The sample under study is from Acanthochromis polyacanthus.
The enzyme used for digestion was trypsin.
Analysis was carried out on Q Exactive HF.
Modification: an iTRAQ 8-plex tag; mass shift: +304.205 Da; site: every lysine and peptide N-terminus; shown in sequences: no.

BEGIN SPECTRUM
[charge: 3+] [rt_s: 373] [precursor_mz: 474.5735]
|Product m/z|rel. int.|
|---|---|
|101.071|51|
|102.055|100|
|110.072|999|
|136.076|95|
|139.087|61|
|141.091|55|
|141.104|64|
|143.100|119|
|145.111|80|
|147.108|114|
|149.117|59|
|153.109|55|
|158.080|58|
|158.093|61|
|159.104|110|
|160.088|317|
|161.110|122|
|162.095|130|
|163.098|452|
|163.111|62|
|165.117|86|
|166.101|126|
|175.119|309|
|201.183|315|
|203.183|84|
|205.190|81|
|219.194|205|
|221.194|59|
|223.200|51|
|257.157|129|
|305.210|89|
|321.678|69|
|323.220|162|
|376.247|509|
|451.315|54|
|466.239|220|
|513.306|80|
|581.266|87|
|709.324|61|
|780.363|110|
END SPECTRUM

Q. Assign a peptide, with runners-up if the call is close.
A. AHEAQDAGYR (0.99)

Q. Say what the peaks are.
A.
* 101.07 = immonium Q
* 102.06 = immonium E
* 110.07 = immonium H
* 136.08 = immonium Y
* 158.09 = y1-NH3
* 175.12 = y1
* 257.16 = b2^2
* 305.21 = intact tag
* 321.68 = b3^2
* 376.25 = b1
* 466.24 = y4
* 513.31 = b2
* 581.27 = y5
* 709.32 = y6
* 780.36 = y7

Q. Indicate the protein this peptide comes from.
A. Serine/threonine-protein phosphatase (A0A3Q1GWV1), residues 281 to 290 (other genes whose proteins hold it: 12).

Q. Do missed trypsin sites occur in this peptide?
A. No.

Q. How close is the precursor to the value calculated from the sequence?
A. Against the calculated m/z of 474.5740, the error is -1.1 ppm.

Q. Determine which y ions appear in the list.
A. y1, y4, y5, y6 and y7.